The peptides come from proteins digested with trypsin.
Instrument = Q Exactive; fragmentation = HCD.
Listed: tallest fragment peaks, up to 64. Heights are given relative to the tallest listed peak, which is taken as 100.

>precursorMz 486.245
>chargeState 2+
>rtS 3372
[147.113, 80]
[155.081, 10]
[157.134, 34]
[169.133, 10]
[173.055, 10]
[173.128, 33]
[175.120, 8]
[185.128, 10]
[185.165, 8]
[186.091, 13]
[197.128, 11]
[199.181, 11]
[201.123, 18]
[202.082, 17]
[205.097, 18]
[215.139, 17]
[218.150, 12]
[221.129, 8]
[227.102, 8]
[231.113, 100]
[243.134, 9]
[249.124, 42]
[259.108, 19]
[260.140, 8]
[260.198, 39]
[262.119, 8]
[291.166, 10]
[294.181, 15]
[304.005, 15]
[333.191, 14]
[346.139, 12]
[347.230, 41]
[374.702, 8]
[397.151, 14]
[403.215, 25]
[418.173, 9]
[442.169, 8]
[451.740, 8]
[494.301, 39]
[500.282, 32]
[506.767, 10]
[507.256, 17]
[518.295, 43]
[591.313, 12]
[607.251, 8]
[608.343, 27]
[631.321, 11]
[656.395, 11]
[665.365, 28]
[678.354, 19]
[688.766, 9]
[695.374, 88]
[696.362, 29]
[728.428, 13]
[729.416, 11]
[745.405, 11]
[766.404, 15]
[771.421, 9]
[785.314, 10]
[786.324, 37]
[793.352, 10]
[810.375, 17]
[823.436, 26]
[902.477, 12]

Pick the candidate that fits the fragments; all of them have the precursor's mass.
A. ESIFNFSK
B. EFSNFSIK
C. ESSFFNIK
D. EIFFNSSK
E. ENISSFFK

EFSNFSIK, labeled B. Compare the matched b and y ions: 1 for A, 6 for B, 2 for C, 2 for D and 2 for E.

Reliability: 99%
Interpreted peaks:
147.113 → y1
260.198 → y2
347.230 → y3
494.301 → y4
608.343 → y5
695.374 → y6
591.313 → y5-NH3
678.354 → y6-NH3
259.108 → b2-H2O
346.139 → b3-H2O
607.251 → b5-H2O
249.124 → a2
Probable second peptide in the scan: FGTFGGLGSK/2 at m/z 485.75, with b2 205.097, y3 291.166, y6 518.295, y7 665.365, y9 823.436